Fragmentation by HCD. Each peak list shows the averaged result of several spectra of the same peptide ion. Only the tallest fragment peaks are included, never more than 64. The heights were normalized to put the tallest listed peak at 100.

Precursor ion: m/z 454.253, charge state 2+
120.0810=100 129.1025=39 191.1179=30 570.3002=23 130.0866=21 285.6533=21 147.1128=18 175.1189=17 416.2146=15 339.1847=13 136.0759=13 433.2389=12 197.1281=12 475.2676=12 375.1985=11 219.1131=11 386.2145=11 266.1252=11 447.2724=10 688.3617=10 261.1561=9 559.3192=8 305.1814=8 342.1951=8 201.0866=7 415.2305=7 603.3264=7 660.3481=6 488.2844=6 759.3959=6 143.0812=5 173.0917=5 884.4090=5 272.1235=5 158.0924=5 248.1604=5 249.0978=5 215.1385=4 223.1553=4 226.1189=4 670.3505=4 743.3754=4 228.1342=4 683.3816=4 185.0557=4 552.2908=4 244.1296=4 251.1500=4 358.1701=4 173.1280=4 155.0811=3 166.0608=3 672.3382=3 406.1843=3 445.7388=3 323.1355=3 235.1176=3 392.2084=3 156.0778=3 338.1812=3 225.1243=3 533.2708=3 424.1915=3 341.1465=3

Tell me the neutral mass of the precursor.
Subtract 1.00728 from the m/z and multiply the result by 2: 906.491 Da.

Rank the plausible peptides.
Q[Gln->pyro-Glu]LIHQGTK (0.99)

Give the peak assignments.
y1-H2O	129.1025
y1-NH3	130.0866
y1	147.1128
a2	197.1281
b2	225.1243
y2	248.1604
y5 2+	285.6533
y3	305.1814
y6 2+	342.1951
y4-H2O	415.2305
y4-NH3	416.2146
int(HQGT)	424.1915
y4	433.2389
parent-NH3 2+	445.7388
a4	447.2724
b4	475.2676
y5-H2O	552.2908
y5	570.3002
b5	603.3264
b6	660.3481
y6	683.3816
b7-H2O	743.3754

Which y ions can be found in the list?
y1, y2, y3, y4, y5 and y6.